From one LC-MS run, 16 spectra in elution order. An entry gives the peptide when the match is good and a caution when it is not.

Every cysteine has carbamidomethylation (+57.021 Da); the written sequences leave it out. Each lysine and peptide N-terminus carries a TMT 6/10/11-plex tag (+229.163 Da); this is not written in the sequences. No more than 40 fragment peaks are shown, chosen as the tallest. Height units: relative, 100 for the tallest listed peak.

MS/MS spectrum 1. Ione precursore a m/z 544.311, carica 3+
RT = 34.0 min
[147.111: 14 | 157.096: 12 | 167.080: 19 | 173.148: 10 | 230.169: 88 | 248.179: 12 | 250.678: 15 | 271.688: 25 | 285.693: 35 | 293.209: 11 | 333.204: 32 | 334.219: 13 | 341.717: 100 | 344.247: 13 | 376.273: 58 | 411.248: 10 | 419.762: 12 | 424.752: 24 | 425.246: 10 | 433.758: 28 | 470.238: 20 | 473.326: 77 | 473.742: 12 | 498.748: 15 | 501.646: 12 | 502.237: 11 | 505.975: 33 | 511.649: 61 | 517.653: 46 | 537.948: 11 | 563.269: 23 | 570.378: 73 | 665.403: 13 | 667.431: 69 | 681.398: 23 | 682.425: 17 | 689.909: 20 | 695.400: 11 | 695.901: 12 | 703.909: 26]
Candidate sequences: {"RRAS[+79.9663]PSPPPK": 0.98}
Cleavages seen: 5 of 9 | From protein: Serine/arginine repetitive matrix protein 1 (SRRM1, Q8IYB3) | Order taken from the database: R1-R2, A3-S6
Peak identities:
ion	m/z
y1	376.273
y2	473.326
y3	570.378
y3²⁺	285.693
y4	667.431
y4²⁺	334.219
b2²⁺	271.688
b4-H3PO4	682.425
b4-H3PO4²⁺	341.717
b6-H3PO4²⁺	433.758
b6-H2O²⁺	473.742
precursor-H3PO4³⁺	511.649
cleaved tag	230.169

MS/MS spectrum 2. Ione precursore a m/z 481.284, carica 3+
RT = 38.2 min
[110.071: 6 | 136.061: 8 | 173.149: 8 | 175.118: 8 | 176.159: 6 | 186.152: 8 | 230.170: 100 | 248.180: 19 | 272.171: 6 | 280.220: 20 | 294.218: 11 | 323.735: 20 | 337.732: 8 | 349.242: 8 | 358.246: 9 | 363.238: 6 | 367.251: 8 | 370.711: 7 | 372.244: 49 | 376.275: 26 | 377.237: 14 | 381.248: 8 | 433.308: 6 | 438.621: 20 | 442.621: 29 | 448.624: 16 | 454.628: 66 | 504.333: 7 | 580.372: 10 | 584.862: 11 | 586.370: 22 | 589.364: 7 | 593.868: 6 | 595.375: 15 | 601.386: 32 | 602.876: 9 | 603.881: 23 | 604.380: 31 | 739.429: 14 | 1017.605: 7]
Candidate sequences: {"KSS[+79.9663]AGPK": 0.95}
Cleavages seen: 4 of 6 | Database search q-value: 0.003 | From protein: Apoptosis inhibitor 5 (API5, Q9BZZ5) | Order taken from the database: A4-P6
Peak identities:
ion	m/z
y1	376.275
y4	601.386
b1²⁺	294.218
b2²⁺	337.732
b3-H3PO4²⁺	372.244
precursor-H3PO4³⁺	448.624
cleaved tag	230.170

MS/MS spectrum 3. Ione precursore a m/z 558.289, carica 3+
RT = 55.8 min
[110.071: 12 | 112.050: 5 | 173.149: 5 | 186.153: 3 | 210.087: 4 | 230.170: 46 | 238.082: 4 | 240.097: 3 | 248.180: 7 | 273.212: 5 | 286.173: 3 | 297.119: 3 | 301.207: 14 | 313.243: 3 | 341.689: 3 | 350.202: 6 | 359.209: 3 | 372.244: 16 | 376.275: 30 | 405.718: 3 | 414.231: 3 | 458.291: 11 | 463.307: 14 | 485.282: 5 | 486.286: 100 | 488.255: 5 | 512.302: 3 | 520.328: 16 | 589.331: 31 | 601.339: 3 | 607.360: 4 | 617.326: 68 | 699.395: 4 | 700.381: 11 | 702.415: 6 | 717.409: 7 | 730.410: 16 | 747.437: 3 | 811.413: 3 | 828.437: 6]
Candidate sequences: {"AANMLQQS[+79.9663]GSK": 0.99}
Cleavages seen: 8 of 10 | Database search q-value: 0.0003 | From protein: ATP-dependent DNA helicase Q1 (RECQL, P46063) | Order taken from the database: Q6-S8
Peak identities:
ion	m/z
y1	376.275
y2	463.307
y3	520.328
b1	301.207
b2	372.244
b3	486.286
b4	617.326
b5	730.410
y5-H3PO4	717.409
y5-H3PO4²⁺	359.209
a1	273.212
a3	458.291
a4	589.331
a5	702.415
cleaved tag	230.170

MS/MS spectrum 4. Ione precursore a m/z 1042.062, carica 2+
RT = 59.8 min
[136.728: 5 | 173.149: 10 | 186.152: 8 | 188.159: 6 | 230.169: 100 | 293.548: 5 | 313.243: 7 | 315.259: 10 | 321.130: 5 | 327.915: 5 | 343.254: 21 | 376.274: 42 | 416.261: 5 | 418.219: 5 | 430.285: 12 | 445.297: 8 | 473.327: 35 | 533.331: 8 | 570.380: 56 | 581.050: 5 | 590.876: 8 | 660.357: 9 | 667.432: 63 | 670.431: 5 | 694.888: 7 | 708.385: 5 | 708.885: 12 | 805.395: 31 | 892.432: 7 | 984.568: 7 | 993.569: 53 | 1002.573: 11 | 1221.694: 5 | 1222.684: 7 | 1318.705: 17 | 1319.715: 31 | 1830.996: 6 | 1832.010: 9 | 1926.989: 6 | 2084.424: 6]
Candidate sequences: {"LSMEDSKS[+79.9663]PPPK": 0.95, "LSMEDS[+79.9663]KSPPPK": 0.05}
Too few site-determining ions to place the modification firmly.
Cleavages seen: 8 of 11 | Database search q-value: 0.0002 | From protein: Regulation of nuclear pre-mRNA domain-containing protein 1B (RPRD1B, Q9NQG5) | Order taken from the database: M3-D5, K7-S8
Peak identities (first sequence):
ion	m/z
y1	376.274
y2	473.327
y3	570.380
y4	667.432
b1	343.254
b2	430.285
b5	805.395
b6	892.432
y7-H3PO4²⁺	590.876
b8-H3PO4	1318.705
b9-H3PO4²⁺	708.385
a1	315.259
a3	533.331
int SK	445.297
cleaved tag	230.169

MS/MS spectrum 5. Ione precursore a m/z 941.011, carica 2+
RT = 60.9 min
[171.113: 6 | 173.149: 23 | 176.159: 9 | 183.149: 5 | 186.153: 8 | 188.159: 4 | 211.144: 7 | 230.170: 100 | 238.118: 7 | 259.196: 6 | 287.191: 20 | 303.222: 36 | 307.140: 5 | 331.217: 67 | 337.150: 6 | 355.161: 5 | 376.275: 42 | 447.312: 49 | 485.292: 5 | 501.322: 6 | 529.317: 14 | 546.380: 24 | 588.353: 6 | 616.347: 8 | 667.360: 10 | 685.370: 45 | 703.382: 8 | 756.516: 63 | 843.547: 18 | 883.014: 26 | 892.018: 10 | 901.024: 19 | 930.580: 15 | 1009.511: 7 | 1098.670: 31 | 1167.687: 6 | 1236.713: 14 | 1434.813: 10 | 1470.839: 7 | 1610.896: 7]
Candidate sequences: {"TPTSS[+79.9663]PASSPLVAK": 0.98}
Cleavages seen: 10 of 13 | From protein: Ribosomal RNA processing protein 1 homolog B (RRP1B, Q14684) | Order taken from the database: P2-T3, P6-A7, P10-L11
Peak identities:
ion	m/z
y1	376.275
y2	447.312
y3	546.380
y5	756.516
y6	843.547
y7	930.580
y9	1098.670
b1	331.217
b3	529.317
b4	616.347
y10-H3PO4	1167.687
b5-H3PO4	685.370
a1	303.222
a4	588.353
precursor-H3PO4²⁺	892.018
int VA	171.113
int PL-CO	183.149
int PL	211.144
cleaved tag	230.170

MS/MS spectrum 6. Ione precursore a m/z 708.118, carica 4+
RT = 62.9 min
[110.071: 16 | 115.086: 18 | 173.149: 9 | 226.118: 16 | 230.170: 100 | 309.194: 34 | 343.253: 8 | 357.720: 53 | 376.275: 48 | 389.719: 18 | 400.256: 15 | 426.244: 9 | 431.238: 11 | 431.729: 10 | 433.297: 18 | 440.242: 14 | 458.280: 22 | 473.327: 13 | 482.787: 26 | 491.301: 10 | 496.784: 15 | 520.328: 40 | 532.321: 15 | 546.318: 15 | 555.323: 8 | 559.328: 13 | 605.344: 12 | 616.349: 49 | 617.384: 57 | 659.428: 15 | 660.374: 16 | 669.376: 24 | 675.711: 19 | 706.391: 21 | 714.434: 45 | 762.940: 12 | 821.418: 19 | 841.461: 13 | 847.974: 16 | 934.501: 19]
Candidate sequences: {"LDTGPQSLS[+79.9663]GKST[+79.9663]PQPPSGK": 0.40, "LDTGPQS[+79.9663]LSGKST[+79.9663]PQPPSGK": 0.35, "LDTGPQSLS[+79.9663]GKS[+79.9663]TPQPPSGK": 0.10, "LDTGPQS[+79.9663]LSGKS[+79.9663]TPQPPSGK": 0.05}
Too few site-determining ions to place the modification firmly.
From protein: General transcription factor IIF subunit 1 (GTF2F1, P35269)
Peak identities (first sequence):
ion	m/z
y1	376.275
y2	433.297
y3	520.328
y4	617.384
y4²⁺	309.194
y5	714.434
y5²⁺	357.720
b1	343.253
b2	458.280
b3	559.328
b4	616.349
b6	841.461
b11-H3PO4²⁺	762.940
int PQ	226.118
cleaved tag	230.170

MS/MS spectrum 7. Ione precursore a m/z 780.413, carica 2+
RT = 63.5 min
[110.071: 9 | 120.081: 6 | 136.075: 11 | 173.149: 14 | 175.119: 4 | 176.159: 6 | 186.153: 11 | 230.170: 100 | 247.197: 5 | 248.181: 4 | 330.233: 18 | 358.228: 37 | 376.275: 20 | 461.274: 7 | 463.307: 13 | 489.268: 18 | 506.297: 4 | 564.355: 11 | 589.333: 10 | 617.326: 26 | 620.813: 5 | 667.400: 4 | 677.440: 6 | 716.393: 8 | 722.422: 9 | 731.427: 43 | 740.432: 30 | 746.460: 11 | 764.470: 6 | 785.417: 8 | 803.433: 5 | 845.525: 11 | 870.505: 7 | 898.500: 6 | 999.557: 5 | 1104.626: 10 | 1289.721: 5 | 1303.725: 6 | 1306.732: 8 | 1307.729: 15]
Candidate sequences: {"QMQVS[+79.9663]LTSK": 0.90}
Cleavages seen: 8 of 8 | From protein: Proteinase-activated receptor 2 (F2RL1, P55085) | Order taken from the database: none
Peak identities:
ion	m/z
y1	376.275
y2	463.307
y3	564.355
y4	677.440
b1	358.228
b2	489.268
b3	617.326
b4	716.393
y5-H3PO4	746.460
y6-H3PO4	845.525
y8-H3PO4	1104.626
b5-H3PO4	785.417
b6-H3PO4	898.500
b7-H3PO4	999.557
a1	330.233
a2	461.274
a3	589.333
precursor-H3PO4²⁺	731.427
cleaved tag	230.170

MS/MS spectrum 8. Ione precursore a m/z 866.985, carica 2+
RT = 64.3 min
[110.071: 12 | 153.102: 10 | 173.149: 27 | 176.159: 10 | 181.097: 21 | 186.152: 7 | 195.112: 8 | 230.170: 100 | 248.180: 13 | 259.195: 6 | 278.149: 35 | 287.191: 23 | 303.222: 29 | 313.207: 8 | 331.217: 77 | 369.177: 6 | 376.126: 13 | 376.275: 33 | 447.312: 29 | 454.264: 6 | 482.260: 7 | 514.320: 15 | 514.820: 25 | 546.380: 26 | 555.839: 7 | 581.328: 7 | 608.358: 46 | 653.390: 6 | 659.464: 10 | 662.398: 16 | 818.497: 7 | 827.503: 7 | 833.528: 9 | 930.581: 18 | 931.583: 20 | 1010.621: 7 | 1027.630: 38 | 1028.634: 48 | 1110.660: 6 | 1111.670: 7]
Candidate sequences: {"TPPT[+79.9663]PPSSIVAK": 0.99}
Cleavages seen: 8 of 11 | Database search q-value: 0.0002 | From protein: PHD finger protein 12 (PHF12, Q96QT6) | Order taken from the database: P2-T4
Peak identities:
ion	m/z
y1	376.275
y2	447.312
y3	546.380
y4	659.464
y6	833.528
y7	930.581
y8	1027.630
y8²⁺	514.320
b1	331.217
y9-H3PO4	1110.660
y9-H3PO4²⁺	555.839
b4-H3PO4	608.358
a1	303.222
int PP	195.112
int PPSS	369.177
int PPT[+79.9663]	376.126
int PPSSI	482.260
int PPSSIV	581.328
cleaved tag	230.170
y7 iso1	931.583
y8 iso1	1028.634
y9-H3PO4 iso1	1111.670

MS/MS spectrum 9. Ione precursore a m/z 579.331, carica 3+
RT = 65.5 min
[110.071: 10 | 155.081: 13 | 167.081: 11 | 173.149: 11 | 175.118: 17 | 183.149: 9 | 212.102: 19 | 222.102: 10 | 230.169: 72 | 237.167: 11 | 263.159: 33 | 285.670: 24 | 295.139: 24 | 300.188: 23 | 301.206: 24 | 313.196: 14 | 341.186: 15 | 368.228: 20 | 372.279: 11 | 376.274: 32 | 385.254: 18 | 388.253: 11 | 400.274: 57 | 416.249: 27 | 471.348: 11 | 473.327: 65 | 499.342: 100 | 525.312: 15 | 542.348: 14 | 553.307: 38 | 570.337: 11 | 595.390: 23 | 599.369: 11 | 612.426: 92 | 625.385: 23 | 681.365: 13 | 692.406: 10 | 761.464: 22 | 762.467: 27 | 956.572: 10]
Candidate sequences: {"AVVLPGGTATS[+79.9663]PK": 0.90}
Cleavages seen: 6 of 12 | From protein: Zinc finger protein 687 (ZNF687, Q8N1G0) | Order taken from the database: P5-S11
Peak identities:
ion	m/z
y1	376.274
y2	473.327
y2²⁺	237.167
b1	301.206
b2	400.274
b3	499.342
b4	612.426
y3-H3PO4	542.348
y10-H3PO4²⁺	570.337
a2	372.279
a3	471.348
int PG	155.081
int PGG	212.102
cleaved tag	230.169

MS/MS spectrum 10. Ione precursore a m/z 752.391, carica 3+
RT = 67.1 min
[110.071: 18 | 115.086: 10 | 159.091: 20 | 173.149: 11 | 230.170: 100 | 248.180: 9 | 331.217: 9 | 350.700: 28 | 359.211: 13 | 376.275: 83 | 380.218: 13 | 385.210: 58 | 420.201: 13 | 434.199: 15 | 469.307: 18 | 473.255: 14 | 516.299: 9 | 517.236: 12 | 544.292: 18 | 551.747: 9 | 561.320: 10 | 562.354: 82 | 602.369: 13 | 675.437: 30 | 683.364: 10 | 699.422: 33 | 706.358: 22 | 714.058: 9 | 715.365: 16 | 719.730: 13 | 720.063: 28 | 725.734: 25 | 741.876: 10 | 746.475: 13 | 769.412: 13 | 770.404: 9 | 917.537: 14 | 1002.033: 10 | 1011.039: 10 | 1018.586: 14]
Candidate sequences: {"ENARS[+79.9663]PSSVTGNALWK": 0.98}
Cleavages seen: 11 of 15 | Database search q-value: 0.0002 | From protein: Telomeric repeat-binding factor 2-interacting protein 1 (TERF2IP, Q9NYB0) | Order taken from the database: P6-V9, G11-N12
Peak identities:
ion	m/z
y1	376.275
y2	562.354
y3	675.437
y4	746.475
y6	917.537
y7	1018.586
b1	359.211
b2	473.255
b3	544.292
b4²⁺	350.700
b5²⁺	434.199
b4-NH3	683.364
b5-H3PO4	769.412
b5-H3PO4²⁺	385.210
b7-H2O²⁺	517.236
b12-H3PO4²⁺	706.358
b13-H3PO4²⁺	741.876
a1	331.217
a3	516.299
precursor-H3PO4³⁺	719.730
immonium W	159.091
cleaved tag	230.170
precursor-H3PO4³⁺ iso1	720.063

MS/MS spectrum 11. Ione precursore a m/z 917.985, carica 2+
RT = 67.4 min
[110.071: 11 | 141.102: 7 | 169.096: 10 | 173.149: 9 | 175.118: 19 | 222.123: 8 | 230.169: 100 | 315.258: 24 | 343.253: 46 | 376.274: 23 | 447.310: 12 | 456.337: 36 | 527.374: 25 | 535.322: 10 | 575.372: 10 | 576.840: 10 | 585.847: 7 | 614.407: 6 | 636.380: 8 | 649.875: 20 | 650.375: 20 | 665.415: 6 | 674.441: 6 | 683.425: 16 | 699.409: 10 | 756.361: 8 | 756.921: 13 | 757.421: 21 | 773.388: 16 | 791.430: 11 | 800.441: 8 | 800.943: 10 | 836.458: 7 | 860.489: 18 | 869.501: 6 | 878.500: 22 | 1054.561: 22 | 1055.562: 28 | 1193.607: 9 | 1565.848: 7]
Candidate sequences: {"LLASS[+79.9663]PALPSSGAQAR": 0.90}
Cleavages seen: 7 of 15 | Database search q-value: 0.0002 | From protein: G2 and S phase-expressed protein 1 (GTSE1, Q9NYZ3) | Order taken from the database: P6-L8, P9-A15
Peak identities:
ion	m/z
y1	175.118
y8	773.388
y11	1054.561
b1	343.253
b2	456.337
b3	527.374
b4	614.407
y8-NH3	756.361
b5-H3PO4	683.425
a1	315.258
cleaved tag	230.169
y11 iso1	1055.562

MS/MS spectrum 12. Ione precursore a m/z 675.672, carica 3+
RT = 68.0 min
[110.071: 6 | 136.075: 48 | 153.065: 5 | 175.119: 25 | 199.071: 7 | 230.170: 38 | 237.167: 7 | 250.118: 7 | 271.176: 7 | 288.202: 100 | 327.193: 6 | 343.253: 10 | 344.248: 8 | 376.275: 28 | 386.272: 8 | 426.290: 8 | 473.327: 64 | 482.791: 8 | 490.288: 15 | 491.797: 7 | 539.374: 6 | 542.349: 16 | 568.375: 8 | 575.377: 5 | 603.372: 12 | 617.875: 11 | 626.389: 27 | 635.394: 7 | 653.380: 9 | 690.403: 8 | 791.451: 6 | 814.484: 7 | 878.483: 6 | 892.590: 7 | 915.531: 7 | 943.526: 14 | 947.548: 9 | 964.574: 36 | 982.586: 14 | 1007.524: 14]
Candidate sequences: {"LM[+15.9949]LSTSEYSQS[+79.9663]PK": 0.95}
Cleavages seen: 9 of 12 | From protein: TP53-binding protein 1 (TP53BP1, Q12888) | Order taken from the database: Y8-S11
Peak identities:
ion	m/z
y1	376.275
y2	473.327
y2²⁺	237.167
b1	343.253
b2	490.288
b3	603.372
b4	690.403
b5	791.451
b6	878.483
b7	1007.524
y3-H3PO4	542.349
b2-CH4SO	426.290
b3-CH4SO	539.374
b6-CH4SO	814.484
b7-CH4SO	943.526
a3	575.377
immonium Y	136.075
cleaved tag	230.170

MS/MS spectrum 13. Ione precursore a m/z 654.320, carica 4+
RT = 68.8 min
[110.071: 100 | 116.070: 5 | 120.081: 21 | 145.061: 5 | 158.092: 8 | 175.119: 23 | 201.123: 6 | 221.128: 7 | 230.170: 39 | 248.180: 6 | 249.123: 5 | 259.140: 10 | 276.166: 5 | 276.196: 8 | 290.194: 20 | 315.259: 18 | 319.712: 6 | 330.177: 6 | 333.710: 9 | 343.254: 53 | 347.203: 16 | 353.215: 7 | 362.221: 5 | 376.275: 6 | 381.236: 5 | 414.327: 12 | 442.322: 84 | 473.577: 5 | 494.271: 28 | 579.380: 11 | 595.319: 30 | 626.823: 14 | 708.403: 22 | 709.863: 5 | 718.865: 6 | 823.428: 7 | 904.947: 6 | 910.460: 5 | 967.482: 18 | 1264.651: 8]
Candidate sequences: {"LVHSGSGCRS[+79.9663]PSLGSDLTFATR": 0.85, "LVHSGS[+79.9663]GCRSPSLGSDLTFATR": 0.10}
Too few site-determining ions to place the modification firmly.
Cleavages seen: 15 of 21 | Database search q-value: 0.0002 | From protein: Beta-2-syntrophin (SNTB2, Q13425) | Order taken from the database: S6-S10, P11-L13
Peak identities (first sequence):
ion	m/z
y1	175.119
y2	276.166
y3	347.203
y4	494.271
y5	595.319
y6	708.403
y7	823.428
y8	910.460
y9	967.482
y12	1264.651
b1	343.254
b2	442.322
b3	579.380
b3²⁺	290.194
b4²⁺	333.710
b5²⁺	362.221
y1-NH3	158.092
y2-NH3	259.140
y3-NH3	330.177
b5-H2O²⁺	353.215
b10-H3PO4²⁺	626.823
b12-H3PO4²⁺	718.865
b16-H3PO4²⁺	904.947
a1	315.259
a2	414.327
int SG	145.061
int SL	201.123
int TF-CO	221.128
int TF	249.123
immonium H	110.071
immonium F	120.081
cleaved tag	230.170

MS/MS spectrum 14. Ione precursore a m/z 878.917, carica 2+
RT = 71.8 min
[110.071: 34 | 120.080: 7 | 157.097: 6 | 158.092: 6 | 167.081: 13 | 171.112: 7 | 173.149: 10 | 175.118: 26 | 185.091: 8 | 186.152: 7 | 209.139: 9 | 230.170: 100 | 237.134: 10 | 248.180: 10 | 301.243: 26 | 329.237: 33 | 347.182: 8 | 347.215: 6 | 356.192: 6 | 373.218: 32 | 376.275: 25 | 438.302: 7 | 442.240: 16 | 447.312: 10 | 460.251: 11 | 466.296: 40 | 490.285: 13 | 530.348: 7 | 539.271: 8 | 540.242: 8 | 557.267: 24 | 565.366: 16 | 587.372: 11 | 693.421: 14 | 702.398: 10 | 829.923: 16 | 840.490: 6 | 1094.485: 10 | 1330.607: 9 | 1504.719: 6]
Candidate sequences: {"VHVQFFDDS[+79.9663]PTR": 0.99}
Cleavages seen: 7 of 11 | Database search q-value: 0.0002 | From protein: DNA mismatch repair protein Msh6 (MSH6, P52701) | Order taken from the database: F6-S9, P10-T11
Peak identities:
ion	m/z
y1	175.118
y3	373.218
b1	329.237
b2	466.296
b3	565.366
b4	693.421
b5	840.490
y1-NH3	158.092
y3-NH3	356.192
y4-H3PO4	442.240
y5-H3PO4	557.267
y9-H3PO4	1094.485
y11-H3PO4	1330.607
a1	301.243
a2	438.302
precursor-H3PO4²⁺	829.923
int HV-CO	209.139
int HV	237.134
immonium H	110.071
immonium F	120.080
cleaved tag	230.170

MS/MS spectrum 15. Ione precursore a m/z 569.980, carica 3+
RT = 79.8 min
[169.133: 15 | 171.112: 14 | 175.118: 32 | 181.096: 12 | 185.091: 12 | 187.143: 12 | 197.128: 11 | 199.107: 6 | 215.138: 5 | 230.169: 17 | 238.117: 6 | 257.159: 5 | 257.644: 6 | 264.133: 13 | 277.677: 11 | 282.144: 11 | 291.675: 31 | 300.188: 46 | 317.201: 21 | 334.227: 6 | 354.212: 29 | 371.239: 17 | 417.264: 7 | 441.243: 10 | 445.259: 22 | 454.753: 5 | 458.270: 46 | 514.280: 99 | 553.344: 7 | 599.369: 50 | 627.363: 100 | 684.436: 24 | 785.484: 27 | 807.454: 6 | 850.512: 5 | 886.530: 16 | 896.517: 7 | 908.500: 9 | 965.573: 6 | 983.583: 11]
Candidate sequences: {"SQS[+79.9663]LPTTLLSPVR": 0.99}
Cleavages seen: 9 of 12 | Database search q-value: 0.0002 | From protein: Protein ITPRID2 (ITPRID2, P28290) | Order taken from the database: S3-L4, P11-V12
Peak identities:
ion	m/z
y1	175.118
y3	371.239
y4	458.270
y6	684.436
y7	785.484
y8	886.530
y9	983.583
b1	317.201
b2	445.259
y2-NH3	257.159
y3-NH3	354.212
y4-NH3	441.243
y5-H2O	553.344
y9-H2O	965.573
b3-H3PO4	514.280
b4-H3PO4	627.363
a2	417.264
int PV-CO	169.133
int PT-CO	171.112
int PT-H2O	181.096
int SP	185.091
int TL-CO	187.143
int PV	197.128
int PT	199.107
int TL	215.138
cleaved tag	230.169

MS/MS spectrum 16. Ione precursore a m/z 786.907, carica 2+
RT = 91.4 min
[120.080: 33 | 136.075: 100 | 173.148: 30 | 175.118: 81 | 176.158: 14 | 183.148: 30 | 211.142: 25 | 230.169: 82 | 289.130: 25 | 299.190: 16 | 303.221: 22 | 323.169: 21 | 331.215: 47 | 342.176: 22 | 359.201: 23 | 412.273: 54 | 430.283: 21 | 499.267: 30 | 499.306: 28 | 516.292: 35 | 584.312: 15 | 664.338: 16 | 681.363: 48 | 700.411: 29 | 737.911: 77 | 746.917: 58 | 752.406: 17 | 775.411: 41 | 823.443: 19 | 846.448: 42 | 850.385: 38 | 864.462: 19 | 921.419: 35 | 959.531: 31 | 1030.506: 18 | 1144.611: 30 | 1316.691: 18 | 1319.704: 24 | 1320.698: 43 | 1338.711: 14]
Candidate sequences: {"TVS[+79.9663]FEALPIMR": 0.99}
Cleavages seen: 5 of 10 | From protein: Serine/threonine-protein phosphatase 6 regulatory ankyrin repeat subunit A (ANKRD28, O15084) | Order taken from the database: S3-E5, A6-L7, P8-M10
Peak identities:
ion	m/z
y1	175.118
y4	516.292
y6	700.411
b1	331.215
b2	430.283
y2-NH3	289.130
y4-NH3	499.267
y10-H3PO4	1144.611
b2-H2O	412.273
b3-H3PO4	499.306
b5-H3PO4	775.411
b6-H3PO4	846.448
b7-H3PO4	959.531
a1	303.221
precursor-H3PO4²⁺	737.911
int LP-CO	183.148
int LP	211.142
immonium F	120.080
cleaved tag	230.169

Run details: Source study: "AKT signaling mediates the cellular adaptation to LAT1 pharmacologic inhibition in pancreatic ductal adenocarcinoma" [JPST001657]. In terms of species, the sample is from Homo sapiens. Cell lysates digested, labelled with tandem mass tags, phosphopeptides enriched by immobilized metal affinity chromatography (stepwise elution fractions); LC-MS/MS on a Q Exactive with MS2-based TMT quantitation. Digestion was done with trypsin. These spectra were measured on Q Exactive.